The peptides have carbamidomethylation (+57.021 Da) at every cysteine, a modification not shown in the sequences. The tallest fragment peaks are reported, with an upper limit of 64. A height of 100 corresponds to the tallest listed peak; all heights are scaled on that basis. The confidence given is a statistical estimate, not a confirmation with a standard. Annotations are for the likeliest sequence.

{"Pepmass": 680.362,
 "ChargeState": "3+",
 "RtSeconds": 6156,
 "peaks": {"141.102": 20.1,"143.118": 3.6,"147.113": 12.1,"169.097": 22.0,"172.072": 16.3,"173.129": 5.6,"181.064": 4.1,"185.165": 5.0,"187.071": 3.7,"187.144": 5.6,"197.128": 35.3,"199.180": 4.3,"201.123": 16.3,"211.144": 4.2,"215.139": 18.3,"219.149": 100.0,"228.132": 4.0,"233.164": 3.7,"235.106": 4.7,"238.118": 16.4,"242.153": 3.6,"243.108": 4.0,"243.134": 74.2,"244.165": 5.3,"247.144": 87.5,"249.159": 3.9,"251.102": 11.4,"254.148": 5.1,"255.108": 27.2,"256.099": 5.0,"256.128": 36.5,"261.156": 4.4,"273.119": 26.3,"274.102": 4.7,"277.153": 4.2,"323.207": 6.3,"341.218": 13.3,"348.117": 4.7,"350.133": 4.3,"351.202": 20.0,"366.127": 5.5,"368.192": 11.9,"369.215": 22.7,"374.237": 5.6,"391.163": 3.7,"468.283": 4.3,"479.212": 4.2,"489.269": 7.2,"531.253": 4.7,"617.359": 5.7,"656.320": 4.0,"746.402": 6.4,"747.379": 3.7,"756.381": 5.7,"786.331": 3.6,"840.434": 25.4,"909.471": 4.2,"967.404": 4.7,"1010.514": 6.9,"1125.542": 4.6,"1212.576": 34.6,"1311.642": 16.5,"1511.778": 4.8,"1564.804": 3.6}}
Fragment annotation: 147.113 is y1 | 261.156 is y2 | 374.237 is y3 | 489.269 is y4 | 617.359 is y5 | 746.402 is y6 | 909.471 is y7 | 1010.514 is y8 | 1125.542 is y9 | 1212.576 is y10 | 1311.642 is y11 | 656.320 is y11^2 | 1511.778 is y13 | 756.381 is y13^2 | 840.434 is y15^2 | 247.144 is b2 | 747.379 is y13-H2O^2 | 1564.804 is y14-H2O | 219.149 is a2 | 238.118 is int(PAS-H2O) | 256.128 is int(PAS) | 369.215 is int(IPAS) | 468.283 is int(PASLV)
First choice: VFIPASLVSDTYEKDLNK (confident)
Calculated mass: 2038.0623 Da
Cleavages seen: 14 of 17
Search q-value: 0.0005
Residues whose order the peaks leave open: V1-F2, P4-A5, S6-L7

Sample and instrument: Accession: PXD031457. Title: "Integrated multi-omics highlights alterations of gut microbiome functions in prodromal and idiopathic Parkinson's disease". Experimental condition: organism: human gut metagenome; material: feces. Digestion: trypsin. Acquired on Q Exactive HF.